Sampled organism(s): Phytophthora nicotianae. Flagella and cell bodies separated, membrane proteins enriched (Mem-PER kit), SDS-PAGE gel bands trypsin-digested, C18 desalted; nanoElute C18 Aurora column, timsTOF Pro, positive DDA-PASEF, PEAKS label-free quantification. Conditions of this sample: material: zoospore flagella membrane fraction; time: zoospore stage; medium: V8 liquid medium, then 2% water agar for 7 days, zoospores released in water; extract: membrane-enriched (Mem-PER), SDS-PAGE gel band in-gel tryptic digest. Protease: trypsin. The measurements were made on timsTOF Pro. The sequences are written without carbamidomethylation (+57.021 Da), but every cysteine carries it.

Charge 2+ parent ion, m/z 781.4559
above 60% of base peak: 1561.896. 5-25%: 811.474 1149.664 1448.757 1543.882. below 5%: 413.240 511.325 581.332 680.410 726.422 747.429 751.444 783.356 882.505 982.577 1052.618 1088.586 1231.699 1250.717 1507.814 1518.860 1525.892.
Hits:
1. LPTTPAVAPTLEPVR - good, 90%
Chemical formula: C71H120N18O21; Calculated mass: 1560.8875 Da; Precursor neutral mass: 1560.897 Da; Peptide ends: one end was not made by the enzyme
Fragment matches: 811.474 -> y7, 882.505 -> y8, 1052.618 -> y10, 1149.664 -> y11, 1250.717 -> y12, 413.240 -> b4, 581.332 -> b6, 680.410 -> b7, 751.444 -> b8, 1561.896 -> precursor